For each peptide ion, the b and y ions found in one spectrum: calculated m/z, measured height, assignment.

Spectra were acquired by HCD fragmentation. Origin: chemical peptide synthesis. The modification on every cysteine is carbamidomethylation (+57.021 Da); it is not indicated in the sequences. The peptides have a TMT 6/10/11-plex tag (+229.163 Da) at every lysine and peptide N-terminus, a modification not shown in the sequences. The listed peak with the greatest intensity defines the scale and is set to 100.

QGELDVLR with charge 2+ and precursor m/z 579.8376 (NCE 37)
175.119 [53] [y1]
288.203 [5] [y2]
358.229 [13] [b1]
387.271 [64] [y3]
415.250 [4] [b2]
502.298 [4] [y4]
544.293 [22] [b3]
615.382 [10] [y5]
657.377 [8] [b4]
744.425 [1] [y6]
772.404 [100] [b5]
801.446 [16] [y7]
871.472 [29] [b6]
984.556 [13] [b7]

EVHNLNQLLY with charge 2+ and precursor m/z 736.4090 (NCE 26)
295.165 [2] [y2]
411.737 [3] [b5 2+]
458.281 [1] [b2]
468.759 [11] [b6 2+]
532.788 [100] [b7 2+]
589.330 [94] [b8 2+]
595.340 [4] [b3]
645.872 [31] [b9 2+]
709.383 [3] [b4]
822.467 [5] [b5]
936.510 [3] [b6]
1064.569 [2] [b7]
1177.653 [1] [b8]

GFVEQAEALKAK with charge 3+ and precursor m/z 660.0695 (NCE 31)
287.192 [12] [b1]
376.276 [78] [y1]
402.789 [20] [y3 2+]
434.260 [26] [b2]
447.313 [43] [y2]
459.331 [22] [y4 2+]
494.850 [100] [y5 2+]
533.328 [26] [b3]
559.371 [35] [y6 2+]
594.889 [20] [y7 2+]
658.919 [73] [y8 2+]
662.371 [62] [b4]
723.440 [54] [y9 2+]
766.448 [78] [b10 2+]
772.974 [41] [y10 2+]
790.430 [22] [b5]
801.966 [41] [b11 2+]
804.571 [36] [y3]
846.508 [19] [y11 2+]
861.467 [23] [b6]
988.692 [14] [y5]
990.509 [33] [b7]
1061.547 [19] [b8]

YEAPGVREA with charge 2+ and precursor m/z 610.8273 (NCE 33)
375.199 [5] [y3]
393.234 [50] [b1]
501.782 [100] [b7 2+]
522.276 [80] [b2]
531.289 [20] [y5]
566.303 [60] [b8 2+]
593.313 [95] [b3]
628.341 [45] [y6]
699.378 [70] [y7]
747.387 [50] [b5]
828.421 [40] [y8]
846.456 [35] [b6]

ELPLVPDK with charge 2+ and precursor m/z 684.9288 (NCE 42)
359.213 [100] [b1]
376.276 [55] [y1]
472.297 [32] [b2]
491.303 [3] [y2]
569.350 [9] [b3]
588.355 [46] [y3]
682.434 [16] [b4]
687.424 [6] [y4]
781.502 [6] [b5]
800.508 [1] [y5]
897.561 [6] [y6]

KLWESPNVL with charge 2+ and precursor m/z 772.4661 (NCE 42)
132.102 [3] [y1]
231.170 [10] [y2]
442.266 [6] [y4]
508.321 [100] [b4 2+]
551.837 [80] [b5 2+]
587.428 [55] [b1]
600.363 [13] [b6 2+]
657.385 [46] [b7 2+]
700.512 [26] [b2]
706.919 [1] [b8 2+]
886.591 [14] [b3]
1015.634 [20] [b4]
1102.666 [10] [b5]
1313.762 [3] [b7]

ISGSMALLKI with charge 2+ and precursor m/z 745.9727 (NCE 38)
343.254 [100] [b1]
430.286 [39] [b2]
459.306 [3] [y6 2+]
487.308 [17] [b3]
489.360 [77] [y2]
574.340 [34] [b4]
602.444 [57] [y3]
680.425 [81] [b9 2+]
705.380 [41] [b5]
715.528 [31] [y4]
776.417 [76] [b6]
786.565 [24] [y5]
889.501 [65] [b7]
917.606 [11] [y6]
1002.586 [37] [b8]
1004.638 [8] [y7]
1061.659 [17] [y8]
1148.691 [55] [y9]

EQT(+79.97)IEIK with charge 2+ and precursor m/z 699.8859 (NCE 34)
359.213 [57] [b1]
376.276 [100] [y1]
487.271 [47] [b2]
489.360 [54] [y2]
618.402 [50] [y3]
731.486 [72] [y4]
910.412 [11] [b5]
1023.496 [7] [b6]

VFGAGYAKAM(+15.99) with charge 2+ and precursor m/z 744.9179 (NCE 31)
166.053 [1] [y1]
237.090 [1] [y2]
329.239 [100] [b1]
476.307 [34] [b2]
533.328 [15] [b3]
580.802 [2] [y9 2+]
594.348 [7] [y3]
604.366 [21] [b4]
626.876 [62] [b8 2+]
661.387 [11] [b5]
662.395 [71] [b9 2+]
665.385 [8] [y4]
824.450 [10] [b6]
828.449 [2] [y5]
885.470 [7] [y6]
895.488 [9] [b7]
956.507 [3] [y7]
1013.529 [8] [y8]
1160.597 [13] [y9]

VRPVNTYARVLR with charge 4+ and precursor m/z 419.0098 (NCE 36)
175.119 [84] [y1]
243.174 [39] [b2 2+]
272.190 [3] [y4 2+]
288.203 [32] [y2]
291.700 [3] [b3 2+]
307.708 [13] [y5 2+]
329.239 [32] [b1]
341.234 [19] [b4 2+]
387.271 [45] [y3]
389.240 [16] [y6 2+]
396.900 [6] [y10 3+]
398.256 [48] [b5 2+]
429.589 [48] [b9 3+]
439.764 [39] [y7 2+]
448.779 [68] [b6 2+]
448.933 [6] [y11 3+]
462.612 [13] [b10 3+]
485.340 [3] [b2]
496.785 [100] [y8 2+]
500.307 [19] [b11 3+]
530.311 [32] [b7 2+]
546.320 [35] [y9 2+]
565.830 [23] [b8 2+]
594.846 [71] [y10 2+]
896.552 [3] [b6]